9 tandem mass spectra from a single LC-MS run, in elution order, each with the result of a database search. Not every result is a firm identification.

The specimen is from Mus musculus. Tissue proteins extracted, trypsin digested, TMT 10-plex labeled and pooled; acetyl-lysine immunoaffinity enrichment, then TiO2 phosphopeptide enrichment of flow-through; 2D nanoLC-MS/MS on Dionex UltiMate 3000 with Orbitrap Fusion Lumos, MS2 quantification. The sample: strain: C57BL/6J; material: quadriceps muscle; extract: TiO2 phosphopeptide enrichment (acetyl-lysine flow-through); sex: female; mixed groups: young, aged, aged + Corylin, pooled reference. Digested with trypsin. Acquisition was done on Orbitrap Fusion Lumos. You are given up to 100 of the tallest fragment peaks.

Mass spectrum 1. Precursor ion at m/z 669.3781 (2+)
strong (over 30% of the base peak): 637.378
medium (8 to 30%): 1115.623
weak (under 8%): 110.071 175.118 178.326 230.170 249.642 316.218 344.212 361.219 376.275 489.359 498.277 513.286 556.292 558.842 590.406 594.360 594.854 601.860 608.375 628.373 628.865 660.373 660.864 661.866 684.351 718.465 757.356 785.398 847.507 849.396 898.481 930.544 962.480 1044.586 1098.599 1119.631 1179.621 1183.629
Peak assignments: 376.275: y1 +K(tmt) | 489.359: y2 +I | 590.406: y3 +T | 718.465: y4 +Q | 847.507: y5 +E | 344.212: b1 +(tmt)-N | 849.396: b5 | 962.480: b6 +I | 930.544: y6-CH4SO | 556.292: b3-CH4SO | 684.351: b4-CH4SO | 785.398: b5-CH4SO | 898.481: b6-CH4SO | 316.218: a1 | 637.378: parent-CH4SO^2 | 660.373: parent-H2O^2 | 660.864: parent-NH3^2 | 230.170: whole tag
Sequence: (tmt)-NM(ox)EQTIK(tmt)
Match confidence: strong
Error: -0.7 ppm
Order not fixed by the main ion series: none

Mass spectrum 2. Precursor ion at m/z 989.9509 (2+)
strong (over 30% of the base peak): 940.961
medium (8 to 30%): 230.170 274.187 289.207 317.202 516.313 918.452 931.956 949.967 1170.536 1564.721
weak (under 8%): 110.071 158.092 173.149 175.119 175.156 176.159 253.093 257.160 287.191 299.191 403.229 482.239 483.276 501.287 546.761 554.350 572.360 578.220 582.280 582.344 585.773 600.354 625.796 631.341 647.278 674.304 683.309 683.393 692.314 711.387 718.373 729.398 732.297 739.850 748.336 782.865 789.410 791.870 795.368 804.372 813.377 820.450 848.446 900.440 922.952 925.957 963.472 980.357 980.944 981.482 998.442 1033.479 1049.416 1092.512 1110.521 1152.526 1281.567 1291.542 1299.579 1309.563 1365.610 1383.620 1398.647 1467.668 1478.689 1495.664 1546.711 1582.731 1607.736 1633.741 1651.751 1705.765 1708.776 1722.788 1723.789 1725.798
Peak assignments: 175.119: y1 +R | 274.187: y2 +V | 403.229: y3 +E | 516.313: y4 +L | 631.341: y5 +D | 718.373: y6 +S | 789.410: y7 +A | 918.452: y8 +E | 1033.479: y9 +D | 1170.536: y10 +H | 585.773: y10^2 | 1299.579: y11 +E | 1398.647: y12 +V | 317.202: b1 +(tmt)-S | 732.297: b11^2 | 158.092: y1-NH3 | 257.160: y2-NH3 | 900.440: y8-H2O | 1152.526: y10-H2O | 1281.567: y11-H2O | 1467.668: y13-H3PO4 | 1564.721: y14-H3PO4 | 782.865: y14-H3PO4^2 | 483.276: b3-H3PO4 | 582.344: b4-H3PO4 | 711.387: b5-H3PO4 | 848.446: b6-H3PO4 | 963.472: b7-H3PO4 | 482.239: b7-H3PO4^2 | 1092.512: b8-H3PO4 | 546.761: b8-H3PO4^2 | 582.280: b9-H3PO4^2 | 625.796: b10-H3PO4^2 | 1365.610: b11-H3PO4 | 683.309: b11-H3PO4^2 | 1478.689: b12-H3PO4 | 739.850: b12-H3PO4^2 | 1607.736: b13-H3PO4 | 804.372: b13-H3PO4^2 | 289.207: a1 | 940.961: parent-H3PO4^2 | 980.944: parent-H2O^2 | 253.093: internal HD | 110.071: imm(H) | 230.170: whole tag
Sequence: (tmt)-SPS(ph)VEHDEASDLEVR
Match confidence: moderate
Other possibilities: (tmt)-S(ph)PSVEHDEASDLEVR - very weak
The doubt is over which residue is modified.
Source protein: Smoothelin-like protein 2 (Smtnl2, Q8CI12)

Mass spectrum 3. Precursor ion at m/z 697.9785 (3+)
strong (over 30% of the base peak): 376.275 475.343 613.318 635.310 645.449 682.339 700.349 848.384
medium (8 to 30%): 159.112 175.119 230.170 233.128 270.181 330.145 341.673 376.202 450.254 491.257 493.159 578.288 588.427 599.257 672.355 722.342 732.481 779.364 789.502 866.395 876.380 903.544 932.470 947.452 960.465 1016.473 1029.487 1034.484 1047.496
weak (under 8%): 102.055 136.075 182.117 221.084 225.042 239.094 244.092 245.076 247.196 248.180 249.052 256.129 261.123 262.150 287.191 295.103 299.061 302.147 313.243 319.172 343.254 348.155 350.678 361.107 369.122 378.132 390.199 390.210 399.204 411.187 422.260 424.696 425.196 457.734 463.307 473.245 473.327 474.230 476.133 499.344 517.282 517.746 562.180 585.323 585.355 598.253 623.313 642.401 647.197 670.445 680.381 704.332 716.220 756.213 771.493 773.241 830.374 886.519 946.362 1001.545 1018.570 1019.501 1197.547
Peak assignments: 175.119: y1 +R | 262.150: y2 +S | 319.172: y3 +G | 390.210: y4 +A | 491.257: y5 +T | 578.288: y6 +S | 635.310: y7 +G | 722.342: y8 +S | 779.364: y9 +G | 946.362: y10 +S(ph) | 287.191: b1 +(tmt)-G | 450.254: b2 +Y | 613.318: b3 +Y | 700.349: b4 +S | 960.465: b6 +PY | 1047.496: b7 +S | 302.147: y3-NH3 | 473.245: y5-H2O | 474.230: y5-NH3 | 704.332: y8-H2O | 848.384: y10-H3PO4 | 424.696: y10-H3PO4^2 | 947.452: y11-H3PO4 | 1034.484: y12-H3PO4 | 517.746: y12-H3PO4^2 | 1197.547: y13-H3PO4 | 682.339: b4-H2O | 1029.487: b7-H2O | 422.260: a2 | 585.323: a3 | 672.355: a4 | 932.470: a6 | 1019.501: a7 | 233.128: internal PY-CO | 261.123: internal PY | 330.145: internal YSP-H2O | 348.155: internal YSP | 136.075: imm(Y) | 230.170: whole tag | 425.196: y10-H3PO4^2+i
Sequence: (tmt)-GYYSPYSVS(ph)GSGSTAGSR
Match confidence: very strong
Error: -0.6 ppm
Source protein: Plectin (Plec, Q9QXS1)
Order not fixed by the main ion series: P5-Y6

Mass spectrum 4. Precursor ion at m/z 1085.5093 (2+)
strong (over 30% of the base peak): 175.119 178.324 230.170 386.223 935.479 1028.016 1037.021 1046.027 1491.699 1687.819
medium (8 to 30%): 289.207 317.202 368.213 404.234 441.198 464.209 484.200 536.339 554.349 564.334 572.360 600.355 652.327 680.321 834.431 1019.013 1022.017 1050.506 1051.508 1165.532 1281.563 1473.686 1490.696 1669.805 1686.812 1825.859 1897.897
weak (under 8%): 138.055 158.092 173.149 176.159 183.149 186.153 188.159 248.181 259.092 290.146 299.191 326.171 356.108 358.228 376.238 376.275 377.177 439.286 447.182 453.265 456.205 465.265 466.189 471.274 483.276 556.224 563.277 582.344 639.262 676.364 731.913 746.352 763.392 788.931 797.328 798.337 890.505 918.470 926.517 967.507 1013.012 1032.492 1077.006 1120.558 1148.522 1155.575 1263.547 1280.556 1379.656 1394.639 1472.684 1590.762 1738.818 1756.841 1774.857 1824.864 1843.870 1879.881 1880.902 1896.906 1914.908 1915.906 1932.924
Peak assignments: 175.119: y1 +R | 290.146: y2 +D | 377.177: y3 +S | 464.209: y4 +S | 563.277: y5 +V | 676.364: y6 +I | 763.392: y7 +S | 834.431: y8 +A | 935.479: y9 +T | 1050.506: y10 +D | 1165.532: y11 +D | 1280.556: y12 +D | 1490.696: y14 +PI | 1686.812: y16 +PV | 317.202: b1 +(tmt)-S | 484.200: b2 +S(ph) | 680.321: b4 +PV | 158.092: y1-NH3 | 447.182: y4-NH3 | 1032.492: y10-H2O | 1472.684: y14-H2O | 1669.805: y16-NH3 | 386.223: b2-H3PO4 | 466.189: b2-H2O | 483.276: b3-H3PO4 | 582.344: b4-H3PO4 | 289.207: a1 | 456.205: a2 | 652.327: a4 | 326.171: internal PID | 441.198: internal PIDD | 556.224: internal PIDDD | 230.170: whole tag | 1051.508: y10+i
Sequence: (tmt)-SS(ph)PVPIDDDTASIVSSDR
Match confidence: very strong
Error: -0.0 ppm
Source protein: Leucine-rich repeat flightless-interacting protein 2 (Lrrfip2, A0A668KLE1)
Order not fixed by the main ion series: P3-V4, P5-I6

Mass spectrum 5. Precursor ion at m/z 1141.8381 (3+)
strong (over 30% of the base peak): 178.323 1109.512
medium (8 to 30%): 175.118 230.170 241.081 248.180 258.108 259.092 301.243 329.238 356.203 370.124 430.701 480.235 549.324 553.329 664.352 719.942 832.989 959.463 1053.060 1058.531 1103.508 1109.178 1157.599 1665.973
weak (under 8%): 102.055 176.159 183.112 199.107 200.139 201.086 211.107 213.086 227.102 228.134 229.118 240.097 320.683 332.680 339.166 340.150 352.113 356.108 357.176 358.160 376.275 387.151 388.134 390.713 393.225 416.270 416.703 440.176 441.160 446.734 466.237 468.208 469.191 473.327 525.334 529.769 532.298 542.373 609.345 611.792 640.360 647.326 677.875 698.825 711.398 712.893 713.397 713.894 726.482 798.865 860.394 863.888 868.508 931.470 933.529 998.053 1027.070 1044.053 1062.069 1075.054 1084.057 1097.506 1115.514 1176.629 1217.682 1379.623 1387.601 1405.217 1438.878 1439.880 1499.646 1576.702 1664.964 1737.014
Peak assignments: 175.118: y1 +R | 549.324: y4 +AFR | 664.352: y5 +D | 332.680: y5^2 | 446.734: y7^2 +LD | 611.792: y11^2 | 698.825: y13^2 +SS | 798.865: y15^2 +AE | 329.238: b1 +(tmt)-V | 416.270: b2 +S | 553.329: b3 +H | 640.360: b4 +S | 320.683: b4^2 | 711.398: b5 +A | 356.203: b5^2 | 860.394: b6 +C(mmts) | 430.701: b6^2 | 959.463: b7 +V | 480.235: b7^2 | 1058.531: b8 +V | 529.769: b8^2 | 1157.599: b9 +V | 532.298: y4-NH3 | 647.326: y5-NH3 | 1379.623: y13-NH3 | 301.243: a1 | 525.334: a3 | 931.470: a7 | 1109.178: parent-H3PO4^3 | 340.150: internal ELD-H2O | 357.176: internal GGEL | 358.160: internal ELD | 102.055: imm(E) | 230.170: whole tag
Sequence: (tmt)-VSHSAC(mmts)VVVS(ph)GTESEAESSSGGELDDAFRR
Match confidence: weak
Other possibilities: (tmt)-VSHSAC(mmts)VVVSGTES(ph)EAESSSGGELDDAFRR - very weak; (tmt)-VSHSAC(mmts)VVVSGT(ph)ESEAESSSGGELDDAFRR - very weak
The doubt is over which residue is modified.
Source protein: Obscurin (Obscn, A2AAJ9)

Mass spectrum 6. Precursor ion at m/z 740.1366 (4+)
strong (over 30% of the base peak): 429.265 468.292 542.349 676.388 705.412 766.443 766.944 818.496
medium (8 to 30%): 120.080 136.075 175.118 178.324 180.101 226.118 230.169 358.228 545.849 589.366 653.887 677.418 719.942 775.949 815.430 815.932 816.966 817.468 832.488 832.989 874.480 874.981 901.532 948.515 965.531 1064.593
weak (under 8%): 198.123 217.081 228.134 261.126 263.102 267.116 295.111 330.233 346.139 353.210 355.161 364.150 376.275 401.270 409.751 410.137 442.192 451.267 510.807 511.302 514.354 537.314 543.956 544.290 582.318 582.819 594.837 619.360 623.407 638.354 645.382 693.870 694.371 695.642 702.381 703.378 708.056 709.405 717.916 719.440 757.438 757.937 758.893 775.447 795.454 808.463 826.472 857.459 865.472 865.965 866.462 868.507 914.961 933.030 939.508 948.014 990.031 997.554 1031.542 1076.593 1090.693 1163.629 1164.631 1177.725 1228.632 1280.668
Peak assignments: 175.118: y1 +R | 468.292: y4 +PPV | 594.837: y8^2 | 638.354: y9^2 +S | 815.430: y12^2 +PQE | 543.956: y12^3 | 358.228: b1 +(tmt)-Q | 429.265: b2 +A | 542.349: b3 +L | 705.412: b4 +Y | 818.496: b5 +L | 965.531: b6 +M(ox) | 451.267: y4-NH3 | 537.314: y5-H3PO4 | 1090.693: y8-H3PO4 | 545.849: y8-H3PO4^2 | 1177.725: y9-H3PO4 | 589.366: y9-H3PO4^2 | 653.887: y10-H3PO4^2 | 693.870: y10-H2O^2 | 717.916: y11-H3PO4^2 | 766.443: y12-H3PO4^2 | 816.966: y13-H3PO4^2 | 874.480: y14-H3PO4^2 | 914.961: y14-NH3^2 | 948.014: y15-H3PO4^2 | 901.532: b6-CH4SO | 1163.629: b8-CH4SO | 330.233: a1 | 401.270: a2 | 514.354: a3 | 677.418: a4 | 198.123: internal PQ-CO | 217.081: internal DT | 226.118: internal PQ | 261.126: internal LM(ox) | 263.102: internal FD | 267.116: internal M(ox)F-CO | 295.111: internal M(ox)F | 346.139: internal FDT-H2O | 355.161: internal PQE | 364.150: internal FDT | 410.137: internal M(ox)FD | 442.192: internal DTPQ | 120.080: imm(F) | 136.075: imm(Y) | 230.169: whole tag | 544.290: y12^3+i | 694.371: y10-H2O^2+i | 766.944: y12-H3PO4^2+i | 815.932: y12^2+i | 817.468: y13-H3PO4^2+i | 874.981: y14-H3PO4^2+i | 948.515: y15-H3PO4^2+i | 1164.631: b8-CH4SO+i
Sequence: (tmt)-QALYLM(ox)FDTPQESPVK(tmt)S(ph)PPVR
Match confidence: very strong
Error: -0.1 ppm
Source protein: Transforming acidic coiled-coil-containing protein 2 (Tacc2, Q9JJG0)
Order not fixed by the main ion series: F7-T9, P10-E12, P14-S17, P18-V20

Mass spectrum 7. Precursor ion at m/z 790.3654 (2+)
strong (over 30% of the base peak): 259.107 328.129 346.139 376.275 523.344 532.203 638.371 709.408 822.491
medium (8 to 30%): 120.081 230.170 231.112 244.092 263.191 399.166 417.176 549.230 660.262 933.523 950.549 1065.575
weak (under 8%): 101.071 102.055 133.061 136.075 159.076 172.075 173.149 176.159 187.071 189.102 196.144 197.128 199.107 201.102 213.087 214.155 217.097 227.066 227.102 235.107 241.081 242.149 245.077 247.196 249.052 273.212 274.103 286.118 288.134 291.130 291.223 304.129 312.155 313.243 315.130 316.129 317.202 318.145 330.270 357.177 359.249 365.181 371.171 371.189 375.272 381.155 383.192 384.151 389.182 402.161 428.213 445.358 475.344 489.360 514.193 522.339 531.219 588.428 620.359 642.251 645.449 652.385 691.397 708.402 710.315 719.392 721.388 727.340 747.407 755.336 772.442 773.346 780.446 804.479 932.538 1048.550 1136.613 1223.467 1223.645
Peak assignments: 376.275: y1 +K(tmt) | 523.344: y2 +F | 638.371: y3 +D | 709.408: y4 +A | 822.491: y5 +I | 950.549: y6 +Q | 1065.575: y7 +D | 1136.613: y8 +A | 1223.645: y9 +S | 359.249: y1-NH3 | 620.359: y3-H2O | 691.397: y4-H2O | 804.479: y5-H2O | 932.538: y6-H2O | 933.523: y6-NH3 | 1048.550: y7-NH3 | 259.107: b2-H3PO4 | 346.139: b3-H3PO4 | 417.176: b4-H3PO4 | 532.203: b5-H3PO4 | 660.262: b6-H3PO4 | 773.346: b7-H3PO4 | 159.076: internal SA | 187.071: internal AD | 214.155: internal QI-CO | 217.097: internal FS-H2O | 235.107: internal FS | 242.149: internal QI | 244.092: internal DQ | 274.103: internal SAD | 315.130: internal ADQ | 357.177: internal DQI | 402.161: internal SADQ | 428.213: internal ADQI | 101.071: imm(Q) | 120.081: imm(F) | 230.170: whole tag
Sequence: (ac)-S(ph)FSADQIADFK(tmt)
Match confidence: moderate
Other possibilities: (ac)-SFS(ph)ADQIADFK(tmt) - very weak
The doubt is over which residue is modified.

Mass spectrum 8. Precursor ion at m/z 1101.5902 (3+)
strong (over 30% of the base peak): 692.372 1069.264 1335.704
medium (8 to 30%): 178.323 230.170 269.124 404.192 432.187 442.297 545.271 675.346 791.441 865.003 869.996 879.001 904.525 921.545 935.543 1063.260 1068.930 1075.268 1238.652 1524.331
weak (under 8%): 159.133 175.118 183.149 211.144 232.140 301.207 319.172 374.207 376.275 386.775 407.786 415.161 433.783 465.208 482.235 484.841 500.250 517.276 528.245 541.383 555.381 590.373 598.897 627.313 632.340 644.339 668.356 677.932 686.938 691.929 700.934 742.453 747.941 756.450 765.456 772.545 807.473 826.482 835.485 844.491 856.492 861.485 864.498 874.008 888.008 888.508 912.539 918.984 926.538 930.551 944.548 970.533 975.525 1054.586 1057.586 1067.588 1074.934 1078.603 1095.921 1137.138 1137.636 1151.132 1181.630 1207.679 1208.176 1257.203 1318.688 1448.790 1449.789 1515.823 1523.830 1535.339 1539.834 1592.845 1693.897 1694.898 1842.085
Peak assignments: 175.118: y1 +R | 232.140: y2 +G | 319.172: y3 +S | 482.235: y4 +Y | 692.372: y6 +PI | 791.441: y7 +V | 904.525: y8 +L | 1067.588: y9 +Y | 1181.630: y10 +N | 1238.652: y11 +G | 1335.704: y12 +P | 668.356: y12^2 | 1448.790: y13 +L | 1592.845: y15 +GS | 1693.897: y16 +T | 301.207: b1 +(tmt)-A | 407.786: b3^2 +K(tmt)R | 465.208: y4-NH3 | 675.346: y6-NH3 | 1318.688: y12-NH3 | 442.297: b4-H3PO4^2 | 555.381: b6-H3PO4^2 | 598.897: b7-H3PO4^2 | 691.929: b9-H3PO4^2 | 756.450: b10-H3PO4^2 | 835.485: b12-H3PO4^2 | 879.001: b13-H3PO4^2 | 918.984: b13-H2O^2 | 935.543: b14-H3PO4^2 | 975.525: b14-H2O^2 | 1151.132: b18-H3PO4^2 | 1207.679: b19-H3PO4^2 | 1257.203: b20-H3PO4^2 | 1515.823: b25-H3PO4^2 | 1068.930: parent-H3PO4^3 | 1095.921: parent-NH3^3 | 183.149: internal LP-CO | 211.144: internal LP | 269.124: internal PGN | 374.207: internal PIY | 432.187: internal PGNY | 545.271: internal PGNYL | 644.339: internal PGNYLV | 230.170: whole tag | 1208.176: b19-H3PO4^2+i | 1449.789: y13+i | 1694.898: y16+i
Sequence: (tmt)-AK(tmt)RS(ph)LLSGEETGSLPGNYLVPIYSGR
Match confidence: very strong
Error: +0.3 ppm
Source protein: Myomesin-1 (Myom1, Q62234)
Order not fixed by the main ion series: K2-R3, S4-E10, G12-S13, P21-I22

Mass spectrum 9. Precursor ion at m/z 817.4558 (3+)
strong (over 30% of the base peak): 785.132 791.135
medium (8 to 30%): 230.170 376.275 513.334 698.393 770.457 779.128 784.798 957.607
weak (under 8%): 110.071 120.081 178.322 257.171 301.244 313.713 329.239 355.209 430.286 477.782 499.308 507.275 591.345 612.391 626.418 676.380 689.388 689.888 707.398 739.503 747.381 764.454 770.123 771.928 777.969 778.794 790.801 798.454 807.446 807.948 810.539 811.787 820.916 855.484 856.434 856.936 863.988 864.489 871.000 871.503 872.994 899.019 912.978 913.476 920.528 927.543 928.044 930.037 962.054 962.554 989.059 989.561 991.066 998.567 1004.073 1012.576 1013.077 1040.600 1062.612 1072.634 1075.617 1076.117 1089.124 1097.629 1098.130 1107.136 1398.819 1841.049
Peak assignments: 376.275: y1 +K(tmt) | 513.334: y2 +H | 257.171: y2^2 | 626.418: y3 +I | 313.713: y3^2 | 739.503: y4 +L | 810.539: y5 +A | 957.607: y6 +F | 1072.634: y7 +D | 1398.819: y10 +LNV | 777.969: y11^2 +R | 871.000: y13^2 +AD | 927.543: y14^2 +I | 329.239: b1 +(tmt)-V | 430.286: b2 +T | 747.381: b11^2 | 820.916: b12^2 +F | 856.434: b13^2 +A | 912.978: b14^2 +L | 962.054: y15-H3PO4^2 | 1012.576: y16-H3PO4^2 | 499.308: b3-H3PO4 | 612.391: b4-H3PO4 | 798.454: b6-H3PO4 | 477.782: b7-H3PO4^2 | 591.345: b9-H3PO4^2 | 698.393: b11-H3PO4^2 | 771.928: b12-H3PO4^2 | 807.446: b13-H3PO4^2 | 863.988: b14-H3PO4^2 | 920.528: b15-H3PO4^2 | 989.059: b16-H3PO4^2 | 301.244: a1 | 784.798: parent-H3PO4^3 | 811.787: parent-NH3^3 | 110.071: imm(H) | 120.081: imm(F) | 230.170: whole tag | 807.948: b13-H3PO4^2+i | 856.936: b13^2+i | 864.489: b14-H3PO4^2+i | 871.503: y13^2+i | 913.476: b14^2+i | 928.044: y14^2+i | 962.554: y15-H3PO4^2+i | 989.561: b16-H3PO4^2+i | 1013.077: y16-H3PO4^2+i
Sequence: (tmt)-VTS(ph)IADRLNVDFALIHK(tmt)
Match confidence: very strong
Error: -1.8 ppm
Order not fixed by the main ion series: A5-D6, L8-V10